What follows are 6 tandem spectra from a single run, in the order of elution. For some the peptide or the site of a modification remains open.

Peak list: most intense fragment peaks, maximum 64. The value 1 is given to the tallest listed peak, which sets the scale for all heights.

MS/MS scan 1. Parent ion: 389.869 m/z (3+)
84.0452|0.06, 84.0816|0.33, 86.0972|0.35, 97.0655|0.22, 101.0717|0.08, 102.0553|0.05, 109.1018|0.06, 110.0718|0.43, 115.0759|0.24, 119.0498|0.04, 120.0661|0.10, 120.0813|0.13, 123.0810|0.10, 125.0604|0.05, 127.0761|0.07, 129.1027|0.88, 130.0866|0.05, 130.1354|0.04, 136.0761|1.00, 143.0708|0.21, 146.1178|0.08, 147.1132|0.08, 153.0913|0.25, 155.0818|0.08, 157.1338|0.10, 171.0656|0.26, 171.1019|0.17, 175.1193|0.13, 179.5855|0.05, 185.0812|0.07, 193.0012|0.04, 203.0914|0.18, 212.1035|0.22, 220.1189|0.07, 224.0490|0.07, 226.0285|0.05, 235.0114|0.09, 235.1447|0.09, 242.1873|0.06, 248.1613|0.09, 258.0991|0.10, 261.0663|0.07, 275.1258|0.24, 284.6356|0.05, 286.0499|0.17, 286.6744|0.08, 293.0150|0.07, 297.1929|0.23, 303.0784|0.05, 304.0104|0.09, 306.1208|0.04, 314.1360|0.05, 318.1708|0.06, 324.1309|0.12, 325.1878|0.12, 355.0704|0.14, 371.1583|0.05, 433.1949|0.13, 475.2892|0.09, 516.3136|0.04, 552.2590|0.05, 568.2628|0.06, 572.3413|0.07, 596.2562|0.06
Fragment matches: imm(Y) (136.0761), imm(H) (110.0718), imm(L/I) (86.0972), imm(K-17) (84.0816), b2 (275.1258), internal PGG (212.1035), b4 (433.1949), internal PGGL (325.1878), y1 (120.0661), y2 (248.1613), y5 (475.2892), y6(2+) (286.6744), y6 (572.3413), a5 (568.2628), b5 (596.2562), y1-18 (102.0553), b3-18(2+) (179.5855)
Best candidate: HHTGYPGGLKT
Certainty: likely, 80%

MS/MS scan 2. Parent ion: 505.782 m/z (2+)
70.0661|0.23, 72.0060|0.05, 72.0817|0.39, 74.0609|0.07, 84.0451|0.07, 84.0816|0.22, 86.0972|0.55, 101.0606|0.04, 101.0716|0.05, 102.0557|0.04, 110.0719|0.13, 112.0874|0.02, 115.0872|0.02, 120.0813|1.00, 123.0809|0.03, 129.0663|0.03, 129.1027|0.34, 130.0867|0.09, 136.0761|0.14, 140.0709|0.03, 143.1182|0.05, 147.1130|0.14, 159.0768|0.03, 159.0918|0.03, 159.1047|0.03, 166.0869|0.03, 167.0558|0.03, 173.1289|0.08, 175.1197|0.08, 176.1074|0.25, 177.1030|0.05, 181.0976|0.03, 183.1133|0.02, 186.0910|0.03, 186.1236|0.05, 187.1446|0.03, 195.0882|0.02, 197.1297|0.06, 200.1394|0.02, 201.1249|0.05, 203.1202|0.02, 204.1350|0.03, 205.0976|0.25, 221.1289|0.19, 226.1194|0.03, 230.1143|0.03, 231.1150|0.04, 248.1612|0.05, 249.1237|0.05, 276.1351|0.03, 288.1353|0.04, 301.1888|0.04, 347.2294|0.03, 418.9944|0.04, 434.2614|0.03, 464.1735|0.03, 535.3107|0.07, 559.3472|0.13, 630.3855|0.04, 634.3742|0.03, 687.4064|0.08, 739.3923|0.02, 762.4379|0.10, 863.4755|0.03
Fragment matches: imm(F) (120.0813), imm(L/I) (86.0972), imm(V) (72.0817), y1-18 (129.1027), imm(K-17) (84.0816), a2 (221.1289), y1 (147.1130), y8 (762.4379), y1-17 (130.0867), y7-18 (687.4064), internal VT-28 (173.1289), imm(T) (74.0609), y5 (535.3107), internal VT (201.1249), internal GA-28 (101.0716), b2 (249.1237), b3-18 (288.1353), b2-18 (231.1150), y4 (434.2614), internal TGA (230.1143), y3 (347.2294), internal GA (129.0663), internal TG (159.0768), y6 (634.3742), internal VT-18 (183.1133)
Best candidate: FTGAVTSSLK
Certainty: very likely, 95%
PTMs: none | Formula: C45H75N11O15 | Intensity explained: 62% | Bonds covered: 6 of 9

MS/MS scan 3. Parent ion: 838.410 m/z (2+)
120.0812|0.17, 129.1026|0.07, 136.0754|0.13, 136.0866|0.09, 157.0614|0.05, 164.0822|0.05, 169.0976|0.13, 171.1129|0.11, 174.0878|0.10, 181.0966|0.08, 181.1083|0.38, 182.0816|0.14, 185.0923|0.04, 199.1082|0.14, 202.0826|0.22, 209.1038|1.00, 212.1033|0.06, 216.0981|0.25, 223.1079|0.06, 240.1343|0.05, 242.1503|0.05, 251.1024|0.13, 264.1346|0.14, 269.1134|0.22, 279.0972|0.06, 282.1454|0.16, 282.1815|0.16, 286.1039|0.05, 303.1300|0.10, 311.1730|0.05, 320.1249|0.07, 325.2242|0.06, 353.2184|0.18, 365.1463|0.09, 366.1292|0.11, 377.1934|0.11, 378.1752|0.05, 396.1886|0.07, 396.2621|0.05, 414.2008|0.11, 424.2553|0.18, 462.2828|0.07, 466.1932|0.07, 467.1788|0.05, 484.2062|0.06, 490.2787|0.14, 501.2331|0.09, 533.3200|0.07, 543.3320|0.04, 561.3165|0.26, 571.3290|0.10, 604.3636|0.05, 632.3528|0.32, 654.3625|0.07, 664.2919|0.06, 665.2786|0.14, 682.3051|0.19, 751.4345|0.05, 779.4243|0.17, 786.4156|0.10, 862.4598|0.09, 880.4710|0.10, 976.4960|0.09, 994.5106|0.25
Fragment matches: b2 (209.1038), a2 (181.1083), b7 (632.3528), b6 (561.3165), b10 (994.5106), internal TN (216.0981), y2 (269.1134), internal NS (202.0826), y6 (682.3051), internal PALAA (424.2553), internal APAL (353.2184), imm(F) (120.0812), b8 (779.4243), internal PAL (282.1815), y1 (182.0816), y6-17 (665.2786), internal PT (199.1082), b5 (490.2787), y2-18 (251.1024), imm(Y) (136.0754), internal AP (169.0976), internal TNPT (414.2008), y3-17 (366.1292), b4 (377.1934), internal PT-28 (171.1129), internal TNS (303.1300), internal NS-28 (174.0878), b9 (880.4710), internal PALAAF (571.3290), b10-18 (976.4960), b9-18 (862.4598), y3-18 (365.1463), internal PTTNS (501.2331), internal PT-18 (181.0966), y4-18 (466.1932), a5 (462.2828), a6 (533.3200), y4 (484.2062), y6-18 (664.2919), internal NP (212.1033), y4-17 (467.1788), internal APA (240.1343)
Best candidate: HAPALAAFTNPTTNSY
Certainty: near certain, 99%
PTMs: none | Formula: C75H110N20O24 | Intensity explained: 82% | Bonds covered: 11 of 15

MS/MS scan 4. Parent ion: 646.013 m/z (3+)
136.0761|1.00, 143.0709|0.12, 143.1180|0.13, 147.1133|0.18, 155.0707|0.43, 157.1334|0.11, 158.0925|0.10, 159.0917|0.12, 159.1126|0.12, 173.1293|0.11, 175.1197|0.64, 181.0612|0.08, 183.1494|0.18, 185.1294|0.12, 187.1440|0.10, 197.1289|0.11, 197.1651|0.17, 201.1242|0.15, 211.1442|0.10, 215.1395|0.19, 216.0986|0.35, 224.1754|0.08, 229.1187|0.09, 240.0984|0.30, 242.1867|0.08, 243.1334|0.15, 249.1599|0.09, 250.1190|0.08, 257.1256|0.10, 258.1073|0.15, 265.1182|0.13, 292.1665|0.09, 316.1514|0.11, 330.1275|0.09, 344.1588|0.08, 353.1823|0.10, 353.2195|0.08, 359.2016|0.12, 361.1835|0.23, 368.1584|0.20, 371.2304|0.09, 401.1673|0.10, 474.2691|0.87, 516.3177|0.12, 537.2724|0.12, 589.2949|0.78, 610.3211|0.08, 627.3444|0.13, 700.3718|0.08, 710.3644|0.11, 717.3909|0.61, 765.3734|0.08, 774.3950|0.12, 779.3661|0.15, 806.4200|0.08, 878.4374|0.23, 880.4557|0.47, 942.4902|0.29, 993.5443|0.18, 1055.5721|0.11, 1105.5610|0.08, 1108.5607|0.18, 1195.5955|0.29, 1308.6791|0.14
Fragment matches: imm(Y) (136.0761), y4 (474.2691), y5 (589.2949), y1 (175.1197), y6 (717.3909), y7 (880.4557), internal EQ-18 (240.0984), y10 (1195.5955), b8 (942.4902), y3 (361.1835), internal LE-28 (215.1395), y8 (993.5443), y9 (1108.5607), internal LS (201.1242), internal EQ (258.1073), internal LE (243.1334), y11 (1308.6791), b5 (627.3444), y13-17(2+) (774.3950), y6(2+) (359.2016), internal LS-28 (173.1293), y12-17(2+) (710.3644), internal LSD (316.1514), b9 (1055.5721), internal QQ (257.1256), y1-17 (158.0925), internal DL (229.1187), b3 (371.2304), internal YK (292.1665), b2 (242.1867), y6-17 (700.3718), b3-18 (353.2195), b5-17 (610.3211), b2-18 (224.1754), y3-17 (344.1588)
Best candidate: KLEQQLSDLYKDIGER selected as M+1
Certainty: near certain, 99%
PTMs: none | Formula: C84H139N23O29 | Intensity explained: 67% | Bonds covered: 12 of 15

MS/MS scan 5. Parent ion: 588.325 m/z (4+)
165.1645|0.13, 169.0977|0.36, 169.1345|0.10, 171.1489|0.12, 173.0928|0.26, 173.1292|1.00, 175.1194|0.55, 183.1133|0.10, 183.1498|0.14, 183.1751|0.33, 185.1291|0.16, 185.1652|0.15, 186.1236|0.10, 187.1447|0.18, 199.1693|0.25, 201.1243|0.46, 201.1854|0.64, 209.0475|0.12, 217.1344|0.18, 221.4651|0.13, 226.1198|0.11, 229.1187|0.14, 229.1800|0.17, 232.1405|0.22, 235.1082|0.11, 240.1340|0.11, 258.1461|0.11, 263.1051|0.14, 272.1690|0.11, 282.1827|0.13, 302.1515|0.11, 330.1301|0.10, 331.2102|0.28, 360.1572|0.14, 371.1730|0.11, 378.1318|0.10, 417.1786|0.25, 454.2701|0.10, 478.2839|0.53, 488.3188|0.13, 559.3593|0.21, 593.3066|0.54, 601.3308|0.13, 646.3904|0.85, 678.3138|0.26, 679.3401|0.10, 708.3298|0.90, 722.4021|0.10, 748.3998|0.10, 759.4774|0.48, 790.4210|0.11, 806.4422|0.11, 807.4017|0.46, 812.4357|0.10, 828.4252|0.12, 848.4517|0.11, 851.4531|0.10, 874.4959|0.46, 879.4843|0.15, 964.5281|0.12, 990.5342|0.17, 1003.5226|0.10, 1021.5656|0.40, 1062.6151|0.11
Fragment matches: a2 (173.1292), y6 (708.3298), y1 (175.1194), y5 (593.3066), y4 (478.2839), b2 (201.1243), y7 (807.4017), y3 (331.2102), y2 (232.1405), b9 (990.5342), internal PAI (282.1827), b2-18 (183.1133), b6 (748.3998), b14(2+) (722.4021), internal PAITA (454.2701), internal VDD (330.1301), internal DDF (378.1318)
Best candidate: SLYDRLGGKPAITAVVDDFVGR selected as M+1
Certainty: near certain, 99%
PTMs: none | Formula: C105H169N29O32 | Intensity explained: 39% | Bonds covered: 11 of 21

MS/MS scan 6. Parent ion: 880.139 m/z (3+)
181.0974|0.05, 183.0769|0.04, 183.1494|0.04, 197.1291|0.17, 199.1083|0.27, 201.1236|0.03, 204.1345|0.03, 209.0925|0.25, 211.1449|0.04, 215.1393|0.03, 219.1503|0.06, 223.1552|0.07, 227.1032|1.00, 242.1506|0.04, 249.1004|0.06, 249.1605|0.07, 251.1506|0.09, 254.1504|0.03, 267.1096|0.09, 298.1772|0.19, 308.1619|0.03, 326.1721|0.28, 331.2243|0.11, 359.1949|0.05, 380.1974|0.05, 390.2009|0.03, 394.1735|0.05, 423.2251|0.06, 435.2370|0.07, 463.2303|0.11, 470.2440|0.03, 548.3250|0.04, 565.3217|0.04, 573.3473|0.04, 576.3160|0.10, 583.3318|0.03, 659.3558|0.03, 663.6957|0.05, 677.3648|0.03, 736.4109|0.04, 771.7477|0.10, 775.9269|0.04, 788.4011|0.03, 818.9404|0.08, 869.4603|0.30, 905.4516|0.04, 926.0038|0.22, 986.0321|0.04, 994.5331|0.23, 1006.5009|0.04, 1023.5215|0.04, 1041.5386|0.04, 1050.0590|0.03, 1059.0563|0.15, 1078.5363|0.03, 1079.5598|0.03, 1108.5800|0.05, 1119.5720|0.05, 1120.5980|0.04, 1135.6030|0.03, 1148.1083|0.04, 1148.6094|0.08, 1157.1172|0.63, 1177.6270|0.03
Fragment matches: b2 (227.1032), y20(2+) (1157.1172), y15(2+) (869.4603), b3 (326.1721), a2 (199.1083), b2-18 (209.0925), y17(2+) (994.5331), y16(2+) (926.0038), a3 (298.1772), internal PV (197.1291), y18(2+) (1059.0563), internal PVEH (463.2303), y2 (331.2243), internal PVEHL (576.3160), y20(3+) (771.7477), internal EH (267.1096), internal HL (251.1506), y20-17(2+) (1148.6094), y14(2+) (818.9404), internal HL-28 (223.1552), internal EH-18 (249.1004), b4 (423.2251), y19(2+) (1108.5800), y9-17 (1119.5720), y8-17 (1006.5009), y4 (573.3473), y8 (1023.5215), y7-17 (905.4516), y5 (736.4109), y20-18(2+) (1148.1083), b7 (788.4011), y18-18(2+) (1050.0590), internal PVEHLT (677.3648), internal PVPVEH (659.3558), internal LT (215.1393), b3-18 (308.1619)
Best candidate: [Formyl]-TPVPVEHLTSSVQVITGEYIERR
Certainty: very likely, 85%
PTMs: formylation on the N-terminus | Formula: C116H188N32O38 | Intensity explained: 82% | Bonds covered: 12 of 22

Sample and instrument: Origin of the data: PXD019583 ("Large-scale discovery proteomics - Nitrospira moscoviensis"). Sample source (organism): Nitrospira moscoviensis. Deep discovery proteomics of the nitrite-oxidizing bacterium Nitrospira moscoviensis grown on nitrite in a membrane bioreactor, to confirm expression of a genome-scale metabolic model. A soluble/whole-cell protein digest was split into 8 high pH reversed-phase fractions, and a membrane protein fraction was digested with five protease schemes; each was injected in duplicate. Experimental condition: strain: M-1; genome: NZ_CP011801.1; material: cells; medium: NOB mineral salts medium with nitrite; setting: membrane bioreactor, steady state; extract: membrane protein fraction (DDM solubilised). The enzyme used for digestion was trypsin. Instrument = Q Exactive.